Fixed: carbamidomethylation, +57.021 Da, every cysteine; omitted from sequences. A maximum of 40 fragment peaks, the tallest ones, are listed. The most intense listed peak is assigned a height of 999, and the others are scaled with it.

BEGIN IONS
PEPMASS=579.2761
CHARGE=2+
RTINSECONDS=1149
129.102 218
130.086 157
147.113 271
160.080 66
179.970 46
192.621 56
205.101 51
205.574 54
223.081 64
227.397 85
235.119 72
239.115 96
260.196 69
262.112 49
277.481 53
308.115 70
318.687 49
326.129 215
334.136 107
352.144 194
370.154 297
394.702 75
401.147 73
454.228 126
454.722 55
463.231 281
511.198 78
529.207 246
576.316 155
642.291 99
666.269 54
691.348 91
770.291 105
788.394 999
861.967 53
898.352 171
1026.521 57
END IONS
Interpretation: MTHPDGMQIK (almost certain, 99%)
PTMs: none
Molecular formula: C48H80N14O15S2
Monoisotopic mass: 1156.5369 Da
Explained intensity: 77%
Bond coverage: 7 of 9
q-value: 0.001
Taxon: Escherichia coli
Precursor neutral mass: 1156.538 Da
Annotated peaks:
788.394 → y7+
370.154 → b3+
463.231 → y8++
147.113 → y1+
529.207 → PDGMQ internal
129.102 → y1-H2O+
352.144 → b3-H2O+
898.352 → b8+
130.086 → y1-NH3+
576.316 → y5+
454.228 → y8-H2O++
770.291 → b7+
642.291 → PDGMQI internal
239.115 → TH internal
691.348 → y6+
394.702 → y7++
401.147 → PDGM internal
235.119 → HP internal
260.196 → y2+
454.722 → y8-NH3++
205.101 → a2+

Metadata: Species listed for the study: Escherichia coli and Saccharomyces cerevisiae. The sample: material: recombinant Trx-Pol32 RBM (aa 248-264) fusion protein expressed in E. coli; treatment: in vitro kinase reaction with TAP-tagged Cdc7. The peptides result from digestion with trypsin. Mass spectrometer Orbitrap Exploris 480, fragmentation HCD.